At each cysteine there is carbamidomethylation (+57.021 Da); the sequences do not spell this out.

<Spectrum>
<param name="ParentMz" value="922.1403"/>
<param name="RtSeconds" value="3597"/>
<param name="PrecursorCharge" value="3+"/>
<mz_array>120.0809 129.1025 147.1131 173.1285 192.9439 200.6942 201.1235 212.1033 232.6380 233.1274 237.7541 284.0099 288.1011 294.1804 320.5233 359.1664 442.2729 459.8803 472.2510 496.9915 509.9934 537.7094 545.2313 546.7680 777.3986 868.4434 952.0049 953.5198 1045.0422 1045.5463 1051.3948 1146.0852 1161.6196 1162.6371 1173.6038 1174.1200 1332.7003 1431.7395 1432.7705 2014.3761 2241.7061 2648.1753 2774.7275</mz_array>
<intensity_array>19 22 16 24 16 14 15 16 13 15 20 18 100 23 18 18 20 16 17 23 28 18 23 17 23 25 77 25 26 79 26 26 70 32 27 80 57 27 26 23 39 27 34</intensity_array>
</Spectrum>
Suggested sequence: MSSLGTVDAPNFIVGNPWDDKLIFK
Confidence: probable
PTMs: none
Calculated monoisotopic mass: 2763.3942 Da
Error: +1.8 ppm
Explained intensity: 39%
Backbone bonds with an ion: 8 of 24
Protein's organism: Homo sapiens
Identified fragments:
mz,ion
120.0809,Imm-F
129.1025,y(1)-H2O
147.1131,y(1)
288.1011,b(3)-H2O
294.1804,y(2)
472.2510,int PNFI
545.2313,int WDDK
952.0049,y(16)^2
1045.0422,y(18)^2
1161.6196,y(9)
1173.6038,y(21)^2
1332.7003,y(11)
1431.7395,y(12)

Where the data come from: Taxon: Homo sapiens. How were the ions fragmented? By HCD.